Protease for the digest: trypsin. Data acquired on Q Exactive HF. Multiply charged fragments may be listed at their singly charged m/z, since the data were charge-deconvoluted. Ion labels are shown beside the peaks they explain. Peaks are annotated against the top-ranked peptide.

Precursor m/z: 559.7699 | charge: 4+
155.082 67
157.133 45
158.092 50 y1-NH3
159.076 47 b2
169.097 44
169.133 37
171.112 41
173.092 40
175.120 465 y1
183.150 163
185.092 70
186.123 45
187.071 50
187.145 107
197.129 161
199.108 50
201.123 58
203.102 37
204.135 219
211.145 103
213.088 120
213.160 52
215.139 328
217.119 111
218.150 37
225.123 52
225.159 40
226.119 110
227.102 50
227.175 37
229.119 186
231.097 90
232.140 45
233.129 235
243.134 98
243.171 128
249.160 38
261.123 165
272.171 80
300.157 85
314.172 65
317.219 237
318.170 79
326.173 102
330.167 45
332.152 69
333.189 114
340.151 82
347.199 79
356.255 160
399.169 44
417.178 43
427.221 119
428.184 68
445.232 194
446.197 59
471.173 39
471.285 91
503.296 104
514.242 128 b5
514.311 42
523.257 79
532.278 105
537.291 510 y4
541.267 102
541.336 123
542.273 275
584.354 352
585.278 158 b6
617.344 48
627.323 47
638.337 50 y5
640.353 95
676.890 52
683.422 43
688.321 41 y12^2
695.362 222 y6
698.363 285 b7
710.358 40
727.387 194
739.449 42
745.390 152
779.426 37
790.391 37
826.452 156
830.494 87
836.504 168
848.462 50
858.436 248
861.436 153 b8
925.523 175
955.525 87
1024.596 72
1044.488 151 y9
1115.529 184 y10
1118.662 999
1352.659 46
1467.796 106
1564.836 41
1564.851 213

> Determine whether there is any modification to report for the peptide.
No, none.

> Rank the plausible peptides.
ASAHFALYPYAGEYGTPQHR - 0.99

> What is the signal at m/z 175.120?
m/z: 175.120 | Ion: y1 | Description: the last residue (R), charge 1+

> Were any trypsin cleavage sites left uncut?
None present.

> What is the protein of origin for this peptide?
phospholipase C (plcN2, A0ABY3YY99), residues 556 to 575.

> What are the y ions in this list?
y1, y4, y5, y6, y9, y10 and y12.